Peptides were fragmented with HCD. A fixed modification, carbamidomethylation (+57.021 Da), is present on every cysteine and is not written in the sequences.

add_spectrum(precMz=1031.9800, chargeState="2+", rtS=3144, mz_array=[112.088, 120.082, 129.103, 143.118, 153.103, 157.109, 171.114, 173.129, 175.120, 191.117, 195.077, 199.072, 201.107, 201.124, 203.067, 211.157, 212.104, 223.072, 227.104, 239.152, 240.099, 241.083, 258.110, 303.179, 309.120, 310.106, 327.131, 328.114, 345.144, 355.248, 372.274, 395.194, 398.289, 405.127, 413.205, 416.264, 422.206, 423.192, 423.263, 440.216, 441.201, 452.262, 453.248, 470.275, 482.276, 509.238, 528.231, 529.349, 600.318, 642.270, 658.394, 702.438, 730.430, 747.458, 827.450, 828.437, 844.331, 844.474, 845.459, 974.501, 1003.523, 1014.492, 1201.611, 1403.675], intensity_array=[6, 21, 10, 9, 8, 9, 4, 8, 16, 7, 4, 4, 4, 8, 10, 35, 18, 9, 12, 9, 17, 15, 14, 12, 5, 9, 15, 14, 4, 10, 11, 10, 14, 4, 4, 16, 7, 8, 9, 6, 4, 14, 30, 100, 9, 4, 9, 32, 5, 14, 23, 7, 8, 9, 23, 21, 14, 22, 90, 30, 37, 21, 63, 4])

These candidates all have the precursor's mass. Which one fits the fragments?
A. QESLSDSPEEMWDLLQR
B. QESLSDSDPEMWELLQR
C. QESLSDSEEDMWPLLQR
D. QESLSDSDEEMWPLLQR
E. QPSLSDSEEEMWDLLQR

B - QESLSDSDPEMWELLQR.

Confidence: 99%
Fragment matches: R-NH3 immonium = 112.088 | y1-H2O = 157.109 | y1 = 175.120 | b2-H2O = 240.099 | b2-NH3 = 241.083 | b2 = 258.110 | y2 = 303.179 | b3-H2O = 327.131 | b3-NH3 = 328.114 | b3 = 345.144 | internal-SDSD = 405.127 | y3 = 416.264 | b4-H2O = 440.216 | b4-NH3 = 441.201 | b5-NH3 = 528.231 | y4 = 529.349 | y5 = 658.394 | y6-NH3 = 827.450 | b8-H2O = 844.331 | y6 = 844.474 | y9 = 1201.611 | y11 = 1403.675